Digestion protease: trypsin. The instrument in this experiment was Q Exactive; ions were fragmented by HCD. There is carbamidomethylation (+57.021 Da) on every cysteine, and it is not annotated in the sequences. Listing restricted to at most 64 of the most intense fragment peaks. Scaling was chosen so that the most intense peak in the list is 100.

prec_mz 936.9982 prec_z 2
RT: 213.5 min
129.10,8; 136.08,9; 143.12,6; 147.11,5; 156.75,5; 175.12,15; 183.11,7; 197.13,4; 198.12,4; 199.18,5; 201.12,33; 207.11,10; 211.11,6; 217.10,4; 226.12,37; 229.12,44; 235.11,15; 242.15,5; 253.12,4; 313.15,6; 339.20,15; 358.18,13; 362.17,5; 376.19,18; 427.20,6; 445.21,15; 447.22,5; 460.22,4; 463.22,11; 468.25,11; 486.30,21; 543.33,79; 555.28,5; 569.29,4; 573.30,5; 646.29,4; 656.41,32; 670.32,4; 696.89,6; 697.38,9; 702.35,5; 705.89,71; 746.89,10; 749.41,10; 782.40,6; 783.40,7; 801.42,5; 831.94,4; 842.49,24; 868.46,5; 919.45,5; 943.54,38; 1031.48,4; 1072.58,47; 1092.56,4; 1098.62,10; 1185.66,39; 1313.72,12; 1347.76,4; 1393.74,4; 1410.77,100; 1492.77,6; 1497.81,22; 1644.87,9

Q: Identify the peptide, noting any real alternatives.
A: EVFSPQLETWLGPTLR (prob. 99%)

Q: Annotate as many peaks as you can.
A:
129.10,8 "unassigned"; 136.08,9 "unassigned"; 143.12,6 "unassigned"; 147.11,5 "unassigned"; 156.75,5 "unassigned"; 175.12,15 "y1"; 183.11,7 "unassigned"; 197.13,4 "unassigned"; 198.12,4 "internal PQ-CO"; 199.18,5 "unassigned"; 201.12,33 "a2"; 207.11,10 "internal FS-CO"; 211.11,6 "b2-H2O"; 217.10,4 "internal FS-H2O"; 226.12,37 "internal PQ"; 229.12,44 "b2"; 235.11,15 "internal FS"; 242.15,5 "internal QL"; 253.12,4 "unassigned"; 313.15,6 "internal SPQ"; 339.20,15 "internal PQL"; 358.18,13 "b3-H2O"; 362.17,5 "unassigned"; 376.19,18 "b3"; 427.20,6 "unassigned"; 445.21,15 "b4-H2O"; 447.22,5 "unassigned"; 460.22,4 "internal FSPQ"; 463.22,11 "b4"; 468.25,11 "internal PQLE"; 486.30,21 "y4"; 543.33,79 "y5"; 555.28,5 "unassigned"; 569.29,4 "internal PQLET"; 573.30,5 "unassigned"; 646.29,4 "unassigned"; 656.41,32 "y6"; 670.32,4 "b6-H2O"; 696.89,6 "y12-H2O 2+"; 697.38,9 "y12-NH3 2+"; 702.35,5 "unassigned"; 705.89,71 "y12 2+"; 746.89,10 "unassigned"; 749.41,10 "y13 2+"; 782.40,6 "unassigned"; 783.40,7 "b7-H2O"; 801.42,5 "b7"; 831.94,4 "unassigned"; 842.49,24 "y7"; 868.46,5 "unassigned"; 919.45,5 "unassigned"; 943.54,38 "y8"; 1031.48,4 "unassigned"; 1072.58,47 "y9"; 1092.56,4 "unassigned"; 1098.62,10 "unassigned"; 1185.66,39 "y10"; 1313.72,12 "y11"; 1347.76,4 "unassigned"; 1393.74,4 "y12-NH3"; 1410.77,100 "y12"; 1492.77,6 "unassigned"; 1497.81,22 "y13"; 1644.87,9 "y14"

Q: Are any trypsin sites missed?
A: The peptide contains none.

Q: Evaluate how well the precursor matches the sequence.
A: Expected m/z 936.9964; deviation +2.0 ppm.

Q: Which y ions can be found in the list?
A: y1, y4, y5, y6, y7, y8, y9, y10, y11, y12, y13 and y14.

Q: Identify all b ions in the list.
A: b2, b3, b4 and b7.